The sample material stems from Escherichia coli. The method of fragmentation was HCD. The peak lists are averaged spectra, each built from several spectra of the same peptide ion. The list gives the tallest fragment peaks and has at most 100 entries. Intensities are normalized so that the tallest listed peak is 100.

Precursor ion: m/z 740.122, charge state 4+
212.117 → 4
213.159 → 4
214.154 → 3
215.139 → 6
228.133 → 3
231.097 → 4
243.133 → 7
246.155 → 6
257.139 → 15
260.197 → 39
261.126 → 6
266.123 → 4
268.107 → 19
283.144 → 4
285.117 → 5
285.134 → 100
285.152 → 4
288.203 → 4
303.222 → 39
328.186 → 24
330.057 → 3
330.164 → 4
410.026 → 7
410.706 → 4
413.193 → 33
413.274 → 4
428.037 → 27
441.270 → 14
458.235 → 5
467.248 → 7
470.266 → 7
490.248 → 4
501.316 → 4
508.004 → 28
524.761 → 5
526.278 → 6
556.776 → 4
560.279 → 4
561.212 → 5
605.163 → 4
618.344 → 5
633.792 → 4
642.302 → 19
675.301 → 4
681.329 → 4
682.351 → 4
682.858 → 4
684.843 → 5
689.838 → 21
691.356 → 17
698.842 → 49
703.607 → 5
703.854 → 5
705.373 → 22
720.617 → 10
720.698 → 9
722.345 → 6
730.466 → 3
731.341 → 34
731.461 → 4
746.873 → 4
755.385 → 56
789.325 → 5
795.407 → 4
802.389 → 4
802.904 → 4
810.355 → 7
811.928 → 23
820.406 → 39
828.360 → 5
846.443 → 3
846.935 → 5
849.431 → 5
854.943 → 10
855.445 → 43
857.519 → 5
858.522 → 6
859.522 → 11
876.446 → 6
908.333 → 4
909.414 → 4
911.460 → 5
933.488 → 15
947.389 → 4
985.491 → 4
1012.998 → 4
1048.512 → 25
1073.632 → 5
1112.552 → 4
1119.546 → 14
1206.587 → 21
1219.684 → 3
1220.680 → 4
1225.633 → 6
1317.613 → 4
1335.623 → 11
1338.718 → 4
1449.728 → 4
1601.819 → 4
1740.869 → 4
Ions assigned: 260.20 is y2 +LK | 490.25 is y4 +DD | 618.34 is y5 +K | 705.37 is y6 +S | 820.41 is y7 +D | 410.71 is y7++ | 933.49 is y8 +I | 467.25 is y8++ | 1048.51 is y9 +D | 524.76 is y9++ | 1119.55 is y10 +A | 560.28 is y10++ | 1206.59 is y11 +S | 1335.62 is y12 +E | 285.13 is b2 +FH | 413.19 is b3 +Q | 526.28 is b4 +L | 642.30 is b11++ | 698.84 is b12++ +L | 755.39 is b13++ +L | 811.93 is b14++ +L | 876.45 is b15++ +E | 1013.00 is b18++ +SAD | 802.39 is y7-H2O | 1317.61 is y12-H2O | 633.79 is b11-NH3++ | 689.84 is b12-H2O++ | 746.87 is b13-NH3++ | 911.46 is b16-NH3++ | 257.14 is a2 | 215.14 is internal TL | 243.13 is internal LE | 266.12 is internal HQ | 330.16 is internal LES
Top candidate: FHQLC(+57.02)GDRPATLLLESADIDSKDDLK (prob. 99%)
Chemical formula: C127H205N35O44S | Backbone bonds with an ion: 16 of 25 | Taxon: Escherichia coli | Residues whose order the peaks leave open: F1-H2, C5-T11, L25-K26